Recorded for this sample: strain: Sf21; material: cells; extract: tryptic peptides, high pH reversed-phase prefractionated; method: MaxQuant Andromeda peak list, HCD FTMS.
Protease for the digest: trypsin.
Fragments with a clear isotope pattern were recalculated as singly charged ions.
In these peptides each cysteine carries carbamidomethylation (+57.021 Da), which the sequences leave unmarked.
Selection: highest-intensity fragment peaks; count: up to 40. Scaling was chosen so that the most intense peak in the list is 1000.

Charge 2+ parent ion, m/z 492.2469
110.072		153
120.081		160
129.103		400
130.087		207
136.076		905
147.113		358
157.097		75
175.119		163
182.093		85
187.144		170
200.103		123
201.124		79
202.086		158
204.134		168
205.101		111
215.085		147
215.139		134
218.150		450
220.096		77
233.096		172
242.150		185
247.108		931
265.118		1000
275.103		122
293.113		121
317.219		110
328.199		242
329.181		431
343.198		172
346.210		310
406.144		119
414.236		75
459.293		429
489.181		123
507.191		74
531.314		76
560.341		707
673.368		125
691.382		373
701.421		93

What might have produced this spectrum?
EYMTLQAK
Match confidence: confident

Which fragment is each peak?
  147.113 y1+
  218.150 y2+
  346.210 y3+
  459.293 y4+
  560.341 y5+
  691.382 y6+
  293.113 b2+
  129.103 y1-H2O+
  130.087 y1-NH3+
  201.124 y2-NH3+
  328.199 y3-H2O+
  329.181 y3-NH3+
  673.368 y6-H2O+
  275.103 b2-H2O+
  406.144 b3-H2O+
  507.191 b4-H2O+
  265.118 a2+
  187.144 TL-CO internal
  200.103 QA internal
  205.101 MT-CO internal
  215.085 MT-H2O internal
  215.139 TL internal
  233.096 MT internal
  242.150 LQ internal
  343.198 TLQ internal
  414.236 TLQA internal
  136.076 imm Y

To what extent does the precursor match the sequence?
The calculated value is m/z 492.2470, and the resulting error is -0.1 ppm.

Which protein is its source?
DNA topoisomerase 2 (LOC118272495, A0A2H1VFE3, Spodoptera frugiperda), residues 387 to 394; it is shared, with other genes numbering 1.

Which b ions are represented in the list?
b2.

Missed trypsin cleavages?
It has none.